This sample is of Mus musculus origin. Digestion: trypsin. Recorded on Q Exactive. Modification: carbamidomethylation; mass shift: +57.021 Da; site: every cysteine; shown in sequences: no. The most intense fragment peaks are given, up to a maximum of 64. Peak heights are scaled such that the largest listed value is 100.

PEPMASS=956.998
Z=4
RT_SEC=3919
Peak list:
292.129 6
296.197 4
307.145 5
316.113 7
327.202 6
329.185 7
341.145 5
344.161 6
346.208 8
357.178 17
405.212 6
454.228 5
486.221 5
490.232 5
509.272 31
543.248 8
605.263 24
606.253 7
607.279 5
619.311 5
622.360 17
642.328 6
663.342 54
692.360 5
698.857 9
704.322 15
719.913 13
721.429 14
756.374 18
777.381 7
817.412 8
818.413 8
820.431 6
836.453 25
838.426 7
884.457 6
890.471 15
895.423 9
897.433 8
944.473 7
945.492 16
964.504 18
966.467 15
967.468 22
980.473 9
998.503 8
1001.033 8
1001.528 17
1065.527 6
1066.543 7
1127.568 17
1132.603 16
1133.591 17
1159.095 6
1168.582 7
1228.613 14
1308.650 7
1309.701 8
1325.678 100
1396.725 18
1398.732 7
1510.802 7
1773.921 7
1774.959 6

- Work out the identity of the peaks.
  {"292.13": "int(YQ)", "316.11": "int(EEG)", "327.20": "int(LVN)", "329.19": "y3-NH3+", "346.21": "y3+", "357.18": "b4+", "405.21": "int(LYQ)", "486.22": "int(NLEE)", "490.23": "int(PTYQ)", "509.27": "y4+", "622.36": "y5+", "642.33": "int(PNAM[Oxidation]LV)", "663.34": "y11++", "698.86": "y12++", "704.32": "int(PTYQDV)", "721.43": "y6+", "777.38": "b8+", "836.45": "y7+", "890.47": "b9+", "944.47": "b18++", "964.50": "y8+", "1001.03": "b19++", "1001.53": "b10-NH3+", "1127.57": "y9+", "1132.60": "b11+", "1228.61": "y10+", "1308.65": "y11-NH3+", "1325.68": "y11+", "1396.73": "y12+", "1773.92": "b17+"}

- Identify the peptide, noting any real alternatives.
  VAADTFTALKNPNAM[Oxidation]LVNLEEGLAPTYQDVLYQAK 0.99

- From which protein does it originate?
  Ras GTPase-activating-like protein IQGAP1 (Iqgap1, Q9JKF1), residues 232 to 266 (not unique: other genes encoding it, 1).